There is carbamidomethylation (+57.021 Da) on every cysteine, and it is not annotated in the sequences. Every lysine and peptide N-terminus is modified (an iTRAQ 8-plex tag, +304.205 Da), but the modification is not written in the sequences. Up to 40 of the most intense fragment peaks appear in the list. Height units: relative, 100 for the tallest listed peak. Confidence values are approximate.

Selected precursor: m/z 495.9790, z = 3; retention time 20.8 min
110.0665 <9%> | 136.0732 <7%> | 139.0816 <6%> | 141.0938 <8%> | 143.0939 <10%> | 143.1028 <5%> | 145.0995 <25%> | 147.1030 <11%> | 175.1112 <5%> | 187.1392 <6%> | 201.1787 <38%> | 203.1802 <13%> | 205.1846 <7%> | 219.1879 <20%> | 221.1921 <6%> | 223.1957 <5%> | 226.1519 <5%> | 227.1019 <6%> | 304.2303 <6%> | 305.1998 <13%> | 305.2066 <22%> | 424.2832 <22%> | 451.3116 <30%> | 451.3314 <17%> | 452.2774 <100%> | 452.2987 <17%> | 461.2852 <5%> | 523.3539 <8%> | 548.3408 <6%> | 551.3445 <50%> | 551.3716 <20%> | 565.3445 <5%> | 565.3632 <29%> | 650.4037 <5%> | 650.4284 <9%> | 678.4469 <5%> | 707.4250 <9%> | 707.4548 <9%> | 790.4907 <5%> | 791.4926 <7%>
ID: FVVGTLNK - secure, 99%
Modified residues: only the fixed ones
Elemental formula: C55[13C]14H116N16[15N]2O17
Backbone bonds with an ion: 6 of 7
Stretches of unproven order: G4-T5
Annotation:
ion	m/z
b1	452.2774
b2	551.3445
y1	451.3116
y2	565.3632
a1	424.2832
b3	650.4284
a2	523.3539
y2-NH3	548.3408
b5-H2O	790.4907
y3	678.4469

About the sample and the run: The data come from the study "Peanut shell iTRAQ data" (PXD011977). Species sampled: Arachis hypogaea. Experimental condition: run type: fraction series; material: shell; extract: high-pH reversed-phase peptide fraction; itraq channels: mixed treatment conditions. The digestion used trypsin. Mass spectrometer used: TripleTOF 5600.